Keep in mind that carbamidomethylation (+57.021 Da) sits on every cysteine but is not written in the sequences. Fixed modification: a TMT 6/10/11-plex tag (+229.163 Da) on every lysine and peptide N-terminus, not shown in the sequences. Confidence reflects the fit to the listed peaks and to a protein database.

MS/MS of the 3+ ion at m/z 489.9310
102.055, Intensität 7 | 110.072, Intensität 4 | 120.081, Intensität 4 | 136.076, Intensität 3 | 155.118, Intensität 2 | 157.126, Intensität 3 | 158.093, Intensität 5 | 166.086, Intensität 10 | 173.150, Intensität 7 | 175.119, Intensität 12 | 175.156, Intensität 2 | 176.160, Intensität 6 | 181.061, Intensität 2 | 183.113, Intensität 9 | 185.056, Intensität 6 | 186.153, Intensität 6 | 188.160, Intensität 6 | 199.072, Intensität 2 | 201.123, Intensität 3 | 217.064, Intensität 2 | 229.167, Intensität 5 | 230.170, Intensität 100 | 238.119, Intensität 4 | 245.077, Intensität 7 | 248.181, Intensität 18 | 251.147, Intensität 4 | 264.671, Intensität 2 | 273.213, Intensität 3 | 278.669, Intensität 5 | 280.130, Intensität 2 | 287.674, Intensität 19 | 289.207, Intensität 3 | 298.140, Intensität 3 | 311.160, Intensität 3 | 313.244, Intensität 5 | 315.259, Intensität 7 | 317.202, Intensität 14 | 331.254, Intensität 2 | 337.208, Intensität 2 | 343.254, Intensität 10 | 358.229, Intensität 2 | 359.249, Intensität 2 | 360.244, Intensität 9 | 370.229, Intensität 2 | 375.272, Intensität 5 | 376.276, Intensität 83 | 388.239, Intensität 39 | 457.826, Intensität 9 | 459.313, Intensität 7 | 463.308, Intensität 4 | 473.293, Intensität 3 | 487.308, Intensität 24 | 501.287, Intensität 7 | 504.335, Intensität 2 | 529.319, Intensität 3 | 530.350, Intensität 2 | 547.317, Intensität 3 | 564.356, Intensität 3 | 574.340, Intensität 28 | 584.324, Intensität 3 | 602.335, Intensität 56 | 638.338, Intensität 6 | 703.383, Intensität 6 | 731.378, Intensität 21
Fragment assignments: immonium E at 102.055, intact tag at 230.170, internal DE at 245.077, a1+ at 289.207, y3-NH3++ at 311.160, b1+ at 317.202, y1-NH3+ at 359.249, a2+ at 360.244, b2-H2O+ at 370.229, y1+ at 376.276, b2+ at 388.239, a3+ at 459.313, y2-H2O+ at 473.293, b3+ at 487.308, a4+ at 574.340, b4-H2O+ at 584.324, b4+ at 602.335, y3+ at 638.338, a5+ at 703.383, b5+ at 731.378
Best match: SAVDEVM[Oxidation]DK
Certainty: high, 99%
Other possibilities: none
PTMs: oxidation on M7; Calculated mass: 1466.7692 Da; Error: +1.3 ppm; Intensity explained: 65%; Bond coverage: 7 of 8; Observed mass: 1466.771 Da

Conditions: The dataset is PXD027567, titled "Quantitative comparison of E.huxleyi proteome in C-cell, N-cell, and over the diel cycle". In terms of species, the sample is from Emiliania huxleyi. Enzymatic digestion was performed using trypsin. Spectra from Q Exactive HF, fragmentation method HCD.